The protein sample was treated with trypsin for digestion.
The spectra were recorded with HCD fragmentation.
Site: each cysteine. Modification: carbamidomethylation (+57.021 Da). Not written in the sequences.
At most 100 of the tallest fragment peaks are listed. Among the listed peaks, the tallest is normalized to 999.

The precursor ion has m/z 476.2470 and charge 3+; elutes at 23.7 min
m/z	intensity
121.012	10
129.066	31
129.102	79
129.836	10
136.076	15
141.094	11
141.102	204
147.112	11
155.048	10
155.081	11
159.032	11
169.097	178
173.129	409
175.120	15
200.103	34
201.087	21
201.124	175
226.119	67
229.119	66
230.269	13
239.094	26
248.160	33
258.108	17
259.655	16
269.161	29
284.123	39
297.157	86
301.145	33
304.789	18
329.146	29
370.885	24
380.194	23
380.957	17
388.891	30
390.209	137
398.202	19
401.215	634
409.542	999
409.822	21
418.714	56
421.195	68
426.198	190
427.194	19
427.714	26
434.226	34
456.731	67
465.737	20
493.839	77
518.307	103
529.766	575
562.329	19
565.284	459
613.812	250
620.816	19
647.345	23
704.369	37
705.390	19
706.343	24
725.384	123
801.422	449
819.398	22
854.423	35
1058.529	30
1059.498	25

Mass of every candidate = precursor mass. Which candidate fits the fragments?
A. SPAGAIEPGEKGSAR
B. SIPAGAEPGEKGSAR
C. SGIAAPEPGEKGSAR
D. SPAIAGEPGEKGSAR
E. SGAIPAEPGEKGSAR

Answer: B, SIPAGAEPGEKGSAR. The b and y ions that match come to 9 for A, 14 for B, 9 for C, 11 for D and 9 for E.

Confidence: 0.99
Matched peaks: 175.120 = y1, 390.209 = y4, 518.307 = y5, 259.655 = y5^2, 647.345 = y6, 704.369 = y7, 801.422 = y8, 401.215 = y8^2, 465.737 = y9^2, 1058.529 = y11, 529.766 = y11^2, 565.284 = y12^2, 613.812 = y13^2, 409.542 = y13^3, 201.124 = b2, 456.731 = y9-H2O^2, 173.129 = a2, 129.066 = int(AG), 141.102 = int(PA-CO), 155.081 = int(PG), 169.097 = int(PA), 200.103 = int(AGA), 201.087 = int(AE), 226.119 = int(PAG), 258.108 = int(GAE), 284.123 = int(EPG), 297.157 = int(PAGA), 329.146 = int(AGAE), 426.198 = int(PAGAE)